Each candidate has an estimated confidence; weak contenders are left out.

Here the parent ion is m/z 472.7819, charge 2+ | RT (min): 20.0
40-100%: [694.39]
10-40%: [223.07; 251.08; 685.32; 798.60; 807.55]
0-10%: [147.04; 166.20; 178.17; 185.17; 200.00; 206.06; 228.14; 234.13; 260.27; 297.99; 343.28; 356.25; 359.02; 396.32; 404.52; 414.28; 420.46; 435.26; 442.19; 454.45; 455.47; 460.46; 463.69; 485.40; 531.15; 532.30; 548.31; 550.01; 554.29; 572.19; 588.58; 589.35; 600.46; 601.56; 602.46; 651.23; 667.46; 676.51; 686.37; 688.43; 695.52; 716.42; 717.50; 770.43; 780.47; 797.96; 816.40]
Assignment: HIYASLLK
Conf.: 0.99
Chemical formula: C45H73N11O11
Monoisotopic mass: 943.5491 Da
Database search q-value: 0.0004
Order not fixed by the main ion series: A4-L6
Ions assigned:
147.04  y1
260.27  y2
531.15  y5
694.39  y6
807.55  y7
251.08  b2
414.28  b3
685.32  b6
798.60  b7
396.32  b3-H2O
667.46  b6-H2O
780.47  b7-H2O
223.07  a2
463.69  precursor-H2O^2
532.30  y5 isotope
686.37  b6 isotope
695.52  y6 isotope

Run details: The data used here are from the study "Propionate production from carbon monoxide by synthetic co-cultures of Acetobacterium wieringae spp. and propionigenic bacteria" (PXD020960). The study covers Acetobacterium wieringae and Anaerotignum neopropionicum DSM 3847. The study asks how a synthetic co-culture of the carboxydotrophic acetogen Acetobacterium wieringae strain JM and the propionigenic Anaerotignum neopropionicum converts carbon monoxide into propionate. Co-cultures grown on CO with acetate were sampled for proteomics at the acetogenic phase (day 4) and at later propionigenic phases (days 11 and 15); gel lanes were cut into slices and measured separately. Sample conditions: strain: Acetobacterium wieringae strain JM + Anaerotignum neopropionicum DSM 3847; material: cell pellet; treatment: carbon monoxide with 20 mM acetate; medium: basal medium with 1 mM formate, 0.1 g/L yeast extract, 20 mM acetate, CO/N2/CO2 (50:30:20) headspace; time: day 4; extract: SDS lysate, in-gel trypsin digest; fraction: gel slice 2. The protein sample was treated with trypsin for digestion. For these measurements the instrument was LTQ Orbitrap and fragmentation was done by CID. Low-resolution MS/MS; allow 0.5 m/z on fragment masses.